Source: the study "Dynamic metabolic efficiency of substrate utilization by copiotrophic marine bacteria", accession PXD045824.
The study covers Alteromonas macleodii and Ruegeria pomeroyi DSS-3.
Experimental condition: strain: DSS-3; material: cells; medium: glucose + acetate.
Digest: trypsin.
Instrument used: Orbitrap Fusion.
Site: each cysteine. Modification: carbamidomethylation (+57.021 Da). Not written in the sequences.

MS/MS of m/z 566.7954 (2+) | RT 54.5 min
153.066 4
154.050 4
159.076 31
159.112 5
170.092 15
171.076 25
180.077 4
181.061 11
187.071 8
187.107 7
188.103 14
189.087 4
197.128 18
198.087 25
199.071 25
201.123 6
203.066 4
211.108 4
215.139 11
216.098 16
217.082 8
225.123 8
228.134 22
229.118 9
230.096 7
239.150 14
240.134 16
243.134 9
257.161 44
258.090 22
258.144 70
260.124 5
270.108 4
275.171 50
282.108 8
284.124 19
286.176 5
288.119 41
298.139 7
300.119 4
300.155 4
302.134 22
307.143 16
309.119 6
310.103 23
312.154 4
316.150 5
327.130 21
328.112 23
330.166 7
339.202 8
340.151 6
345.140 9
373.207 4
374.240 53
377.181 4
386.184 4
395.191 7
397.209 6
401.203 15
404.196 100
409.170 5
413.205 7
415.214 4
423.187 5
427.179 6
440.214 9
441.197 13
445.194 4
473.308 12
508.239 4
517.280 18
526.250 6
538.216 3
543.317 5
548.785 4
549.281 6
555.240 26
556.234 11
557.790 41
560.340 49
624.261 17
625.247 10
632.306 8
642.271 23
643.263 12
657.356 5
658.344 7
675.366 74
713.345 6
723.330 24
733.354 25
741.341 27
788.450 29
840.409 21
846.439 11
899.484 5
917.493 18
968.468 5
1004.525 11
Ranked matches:
* QSELDSVVQK	99%
Chemical formula: C47H81N13O19
Calculated monoisotopic mass: 1131.5772 Da
Precursor mass error: -0.8 ppm
Source protein: Cytoplasmic protein (SPO3566, Q5LMJ7)
Position in protein: 160-169
Protein's organism: Ruegeria pomeroyi
Neutral mass: 1131.576 Da
Residues whose order the peaks leave open: Q9-K10
Identified fragments: {"internal SV-CO": 159.112, "internal SV": 187.107, "a2": 188.103, "internal SE-CO": 189.087, "b2-H2O": 198.087, "b2-NH3": 199.071, "internal LD-CO": 201.123, "internal DS": 203.066, "internal EL-CO": 215.139, "b2": 216.098, "internal SE": 217.082, "internal EL-H2O": 225.123, "internal VQ": 228.134, "internal LD": 229.118, "internal EL": 243.134, "y2-H2O": 257.161, "y2-NH3": 258.144, "y2": 275.171, "internal DSV-H2O": 284.124, "internal SVV": 286.176, "internal LDS-H2O": 298.139, "internal DSV": 302.134, "internal SEL-H2O": 312.154, "internal LDS": 316.150, "b3-H2O": 327.130, "b3-NH3": 328.112, "internal SEL": 330.166, "b3": 345.140, "y3": 374.240, "b4-H2O": 440.214, "b4-NH3": 441.197, "internal SELD": 445.194, "y4": 473.308, "y5-NH3": 543.317, "b5-H2O": 555.240, "prec-H2O(2+)": 557.790, "y5": 560.340, "b6-H2O": 642.271, "b6-NH3": 643.263, "y6-H2O": 657.356, "y6-NH3": 658.344, "y6": 675.366, "b7-H2O": 741.341, "y7": 788.450, "b8-H2O": 840.409, "y8-H2O": 899.484, "y8": 917.493, "b9-H2O": 968.468, "y9": 1004.525}
Probable second peptide in the scan: TGEITDIPCK, 2+, precursor 567.28. Ions: b2 159.076, b3 288.119, y2 307.143, b4 401.203, y3 404.196, y4 517.280, y5 632.306, y6 733.354, y7 846.439